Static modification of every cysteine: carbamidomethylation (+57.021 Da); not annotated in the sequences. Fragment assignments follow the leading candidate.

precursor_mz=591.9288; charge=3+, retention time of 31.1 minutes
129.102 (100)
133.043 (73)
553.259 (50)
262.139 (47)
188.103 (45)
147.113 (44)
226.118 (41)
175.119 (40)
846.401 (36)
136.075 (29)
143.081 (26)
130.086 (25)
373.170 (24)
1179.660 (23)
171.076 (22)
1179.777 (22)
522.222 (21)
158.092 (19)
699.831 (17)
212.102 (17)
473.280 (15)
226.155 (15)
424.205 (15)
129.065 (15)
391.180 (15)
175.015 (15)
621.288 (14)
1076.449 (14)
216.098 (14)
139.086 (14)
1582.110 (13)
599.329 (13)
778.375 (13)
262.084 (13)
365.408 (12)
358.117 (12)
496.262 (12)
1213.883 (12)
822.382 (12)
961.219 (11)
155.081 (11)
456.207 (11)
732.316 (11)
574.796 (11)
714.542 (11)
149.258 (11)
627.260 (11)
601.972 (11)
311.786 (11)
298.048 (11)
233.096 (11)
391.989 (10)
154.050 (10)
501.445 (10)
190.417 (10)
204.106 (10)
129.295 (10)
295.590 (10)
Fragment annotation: 147.11 y1 +K, 262.14 y2 +D, 391.18 y3 +E, 522.22 y4 +M, 621.29 y5 +V, 846.40 y7 +PQ, 1076.45 y9 +DD, 699.83 y12(2+) +PPK, 216.10 b2 +NT, 129.10 y1-H2O, 130.09 y1-NH3, 373.17 y3-H2O, 732.32 y6-NH3, 358.12 b3-H2O, 188.10 a2, 456.21 PKDD internal, 553.26 PPKDD internal, 133.04 imm. C(cam)
Likeliest peptide: NTCPPKDDPQVMEDK
Probability: 99%
Elemental formula: C72H116N20O28S2 | Share of listed intensity explained: 49% | Cleavages seen: 9 of 14 | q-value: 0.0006 | Protein match: Proline-rich protein 3 (PRR3, P79522) | Location: 141-155 | Neutral mass: 1772.765 Da

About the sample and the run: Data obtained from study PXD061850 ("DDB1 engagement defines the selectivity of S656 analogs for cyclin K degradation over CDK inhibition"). In terms of species, the sample is from Homo sapiens. Sample conditions: strain: OCI-AML5; material: cells. Protease for the digest: trypsin. Precursors were fragmented using HCD; instrument: Q Exactive HF.